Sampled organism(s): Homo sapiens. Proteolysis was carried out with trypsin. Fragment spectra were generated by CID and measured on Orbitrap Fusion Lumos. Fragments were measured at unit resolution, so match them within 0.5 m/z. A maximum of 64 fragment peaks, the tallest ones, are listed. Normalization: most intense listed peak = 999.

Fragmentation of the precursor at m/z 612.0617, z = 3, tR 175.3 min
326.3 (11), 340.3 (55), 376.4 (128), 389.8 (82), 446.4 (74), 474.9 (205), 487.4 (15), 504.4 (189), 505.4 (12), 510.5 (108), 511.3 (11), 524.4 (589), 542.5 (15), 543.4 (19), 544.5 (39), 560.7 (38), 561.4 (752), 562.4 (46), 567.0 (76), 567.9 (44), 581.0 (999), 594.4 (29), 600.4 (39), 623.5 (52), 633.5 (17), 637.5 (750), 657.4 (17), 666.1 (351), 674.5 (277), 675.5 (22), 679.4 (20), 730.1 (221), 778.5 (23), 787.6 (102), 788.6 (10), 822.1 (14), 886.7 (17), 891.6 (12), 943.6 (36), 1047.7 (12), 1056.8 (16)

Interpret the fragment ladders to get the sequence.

Since the precursor at m/z 612.0617 has charge 3+, its neutral mass is 1833.163 Da.

y series, read from the C-terminus, beginning at water plus a proton (19.018):
y1 376.4: +357.4 = K(+229.16)
y2 504.4: +128.0 = Q
y3 561.4: +57.0 = G
y4 674.5: +113.1 = L/I
y5 787.6: +113.1 = L/I
y6 886.7: +99.1 = V
y7 943.6: +56.9 = G
y8 1056.8: +113.2 = L/I
Between the last y ion and the whole peptide (MH+): 777.4 = a gap, left open

b series, read from the N-terminus, starting from a proton (1.007):
b ion 542.5: +541.5 = tentatively R + R, after taking off the terminal +229.16
b ion 679.4: +136.9 = H
b ion 778.5: +99.1 = V
b ion 1047.7: +269.2 = a mass that would fit L/I + R

That gives <541.5>HVLGVLLGQK[+229.1629]; these steps do not settle the rest. L stands for leucine or isoleucine, which have the same mass.

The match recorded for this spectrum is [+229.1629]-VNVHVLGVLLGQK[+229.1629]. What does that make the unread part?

541.5 = [+229.1629]-VNV (calculated 541.343)
Its calculated mass is 1833.161 Da, and the precursor gives 1833.163.

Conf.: confident, 99%
Fragment matches:
340.3 b4++
376.4 y1
389.8 b5++
446.4 b6++
474.9 b7++
504.4 y2
505.4 y2 M+1
524.4 b8++ or b3-H2O
542.5 b3
544.5 y3-NH3
561.4 y3
562.4 y3 M+1
581.0 b9++
637.5 b10++
666.1 b11++
674.5 y4
675.5 y4 M+1
679.4 b4
730.1 b12++
778.5 b5
787.6 y5
788.6 y5 M+1
886.7 y6
943.6 y7
1047.7 b8
1056.8 y8